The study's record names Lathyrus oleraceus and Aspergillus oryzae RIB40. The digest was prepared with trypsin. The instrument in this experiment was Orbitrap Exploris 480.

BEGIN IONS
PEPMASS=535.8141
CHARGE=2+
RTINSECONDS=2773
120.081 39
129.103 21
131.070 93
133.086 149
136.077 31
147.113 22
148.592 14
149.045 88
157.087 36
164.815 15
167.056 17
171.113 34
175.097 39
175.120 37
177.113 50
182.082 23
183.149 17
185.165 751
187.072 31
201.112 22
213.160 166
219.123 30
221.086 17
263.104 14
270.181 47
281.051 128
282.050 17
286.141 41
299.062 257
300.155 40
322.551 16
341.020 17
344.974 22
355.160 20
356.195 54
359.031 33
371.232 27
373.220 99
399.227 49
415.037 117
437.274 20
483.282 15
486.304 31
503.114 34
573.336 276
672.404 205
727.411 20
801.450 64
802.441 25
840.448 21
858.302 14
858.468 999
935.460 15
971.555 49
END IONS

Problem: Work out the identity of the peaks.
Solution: 175.120 is y1 +R, 373.220 is y3 +PT, 486.304 is y4 +L, 573.336 is y5 +S, 672.404 is y6 +V, 801.450 is y7 +E, 858.468 is y8 +G, 971.555 is y9 +I, 213.160 is b2 +VI, 270.181 is b3 +G, 399.227 is b4 +E, 356.195 is y3-NH3, 185.165 is a2, 371.232 is a4, 171.113 is int. IG, 187.072 is int. GE, 286.141 is int. GEV, 300.155 is int. IGE

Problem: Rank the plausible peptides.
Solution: VIGEVSLPTR (confidence 99%)

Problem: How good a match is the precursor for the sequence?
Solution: Calculated m/z: 535.8139; error: +0.5 ppm.

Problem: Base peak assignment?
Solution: That peak, m/z 858.468, is y8: the last 8 residues (GEVSLPTR), charge 1+.